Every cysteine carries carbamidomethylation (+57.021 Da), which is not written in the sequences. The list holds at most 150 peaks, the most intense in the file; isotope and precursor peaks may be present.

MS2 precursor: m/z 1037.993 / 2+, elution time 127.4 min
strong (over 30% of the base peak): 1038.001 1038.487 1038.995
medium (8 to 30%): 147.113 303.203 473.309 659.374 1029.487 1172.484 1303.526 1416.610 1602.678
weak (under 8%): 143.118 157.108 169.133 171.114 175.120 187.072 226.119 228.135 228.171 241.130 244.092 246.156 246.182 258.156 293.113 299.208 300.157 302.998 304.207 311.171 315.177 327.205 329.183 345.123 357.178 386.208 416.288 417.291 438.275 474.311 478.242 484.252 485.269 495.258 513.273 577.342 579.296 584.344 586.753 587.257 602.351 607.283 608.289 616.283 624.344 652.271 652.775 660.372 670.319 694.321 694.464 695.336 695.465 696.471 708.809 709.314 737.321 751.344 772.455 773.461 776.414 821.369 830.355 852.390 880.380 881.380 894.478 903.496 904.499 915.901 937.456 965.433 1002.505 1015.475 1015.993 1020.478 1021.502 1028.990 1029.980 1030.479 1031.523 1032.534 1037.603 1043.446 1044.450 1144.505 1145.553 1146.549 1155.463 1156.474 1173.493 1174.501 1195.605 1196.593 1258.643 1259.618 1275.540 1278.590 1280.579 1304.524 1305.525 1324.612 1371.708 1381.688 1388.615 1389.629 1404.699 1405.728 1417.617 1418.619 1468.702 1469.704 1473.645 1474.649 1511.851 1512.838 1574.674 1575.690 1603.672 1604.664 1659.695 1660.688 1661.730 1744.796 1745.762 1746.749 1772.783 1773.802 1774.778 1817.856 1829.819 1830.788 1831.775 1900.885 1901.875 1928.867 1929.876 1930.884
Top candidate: RTGYESGEYEMLGEGLGVK, probability 0.99
Explained intensity: 51%; Protein: Dynactin subunit 2 (DCTN2, Q13561); Position in protein: 78-96; Observed mass: 2073.971 Da
Peak annotations: y3 (303.203) | y5 (473.309) | y1 (147.113) | y7 (659.374) | b10 (1172.484) | b12 (1416.610) | b11 (1303.526) | b14 (1602.678) | p-NH3++ (1029.487) | b8 (880.380) | b5 (607.283) | y4 (416.288) | b12 iso1 (1417.617) | b14 iso1 (1603.672) | b15 (1659.695) | b10 iso1 (1173.493) | b11 iso1 (1304.524) | y2 (246.182) | p-NH3++ iso1 (1029.980) | y8 (772.455) | a12 (1388.615) | y9 (903.496) | b16 (1772.783) | p-H2O++ (1028.990) | GEG internal (244.092) | b15 iso1 (1660.688) | a16 (1744.796) | y7 iso1 (660.372) | y6 (602.351) | b17 (1829.819) | b9 (1043.446) | GLG internal (228.135) | a12 iso1 (1389.629) | b13 (1473.645) | b13 iso1 (1474.649) | b14 iso2 (1604.664) | y5 iso1 (474.311) | b8 iso1 (881.380) | p-NH3++ iso2 (1030.479) | b18 iso1 (1929.876) | y18-H2O (1900.885) | LGEG internal (357.178) | y11 (1195.605) | a14 (1574.674) | b18 (1928.867) | LG internal (171.114) | GE internal (187.072) | b2 (258.156) | b15++ (830.355) | y14 (1468.702) | y3 iso1 (304.207) | b12 iso2 (1418.619) | y14 iso1 (1469.704) | b10++ (586.753) | a11 (1275.540) | b18 iso2 (1930.884) | y9 iso1 (904.499) | b6 (694.321) | b9 iso1 (1044.450) | y8 iso1 (773.461) | b5 iso1 (608.289) | b2-NH3 (241.130) | b7 (751.344) | YE internal (293.113) | y18-H2O iso1 (1901.875) | b11 iso2 (1305.525) | a14 iso1 (1575.690) | b12++ (708.809) | GLGV internal (327.205) | LGE internal (300.157) | b4 (478.242) | b10 iso2 (1174.501) | b10++ iso1 (587.257) | a8 (852.390) | b10-NH3 (1155.463) | b13++ (737.321) | y2-H2O (228.171) | y6-H2O (584.344) | b10-NH3 iso1 (1156.474) | b3 (315.177) | b11++ (652.271) | b12++ iso1 (709.314) | y4 iso1 (417.291) | LG-CO internal (143.118) | b11++ iso1 (652.775)

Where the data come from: The sample material stems from Homo sapiens. Recorded for this sample: material: cell line; strain: JHOS4. The peptides come from proteins digested with trypsin. The peptide ions were fragmented by HCD.